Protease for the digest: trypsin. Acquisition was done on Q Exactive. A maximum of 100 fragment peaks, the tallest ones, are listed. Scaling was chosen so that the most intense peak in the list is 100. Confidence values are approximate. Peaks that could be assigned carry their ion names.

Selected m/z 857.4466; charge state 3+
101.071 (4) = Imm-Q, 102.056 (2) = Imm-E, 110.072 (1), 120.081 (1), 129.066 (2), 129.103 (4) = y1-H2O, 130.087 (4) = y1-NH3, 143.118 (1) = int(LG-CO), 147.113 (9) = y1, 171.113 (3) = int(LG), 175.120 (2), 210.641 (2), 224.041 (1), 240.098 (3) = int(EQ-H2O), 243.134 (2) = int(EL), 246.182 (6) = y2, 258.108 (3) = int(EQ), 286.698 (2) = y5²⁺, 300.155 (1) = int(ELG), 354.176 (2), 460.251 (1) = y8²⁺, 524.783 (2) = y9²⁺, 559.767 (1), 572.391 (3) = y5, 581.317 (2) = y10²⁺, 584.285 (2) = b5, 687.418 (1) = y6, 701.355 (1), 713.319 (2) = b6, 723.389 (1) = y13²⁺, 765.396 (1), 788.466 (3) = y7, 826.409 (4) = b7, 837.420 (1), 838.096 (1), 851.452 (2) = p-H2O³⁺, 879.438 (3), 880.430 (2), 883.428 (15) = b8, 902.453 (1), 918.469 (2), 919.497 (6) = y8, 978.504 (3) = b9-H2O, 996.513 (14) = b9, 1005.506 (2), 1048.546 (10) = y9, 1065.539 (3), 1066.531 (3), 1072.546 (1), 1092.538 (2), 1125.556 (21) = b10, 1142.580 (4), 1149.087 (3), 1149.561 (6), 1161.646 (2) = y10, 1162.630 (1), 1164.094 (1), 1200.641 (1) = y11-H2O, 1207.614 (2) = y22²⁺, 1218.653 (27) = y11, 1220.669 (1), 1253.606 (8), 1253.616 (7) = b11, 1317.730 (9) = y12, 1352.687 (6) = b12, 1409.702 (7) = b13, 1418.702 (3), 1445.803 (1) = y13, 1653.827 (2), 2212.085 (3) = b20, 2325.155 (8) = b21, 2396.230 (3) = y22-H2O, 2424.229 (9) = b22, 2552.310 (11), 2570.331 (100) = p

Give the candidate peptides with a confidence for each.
{"RPNTDELGLEQVGIEMTDRGIVK": 0.99}

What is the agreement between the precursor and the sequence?
The mass error is +0.4 ppm, as the calculated m/z is 857.4463.

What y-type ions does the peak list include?
y1, y2, y5, y6, y7, y8, y9, y10, y11, y12, y13 and y22.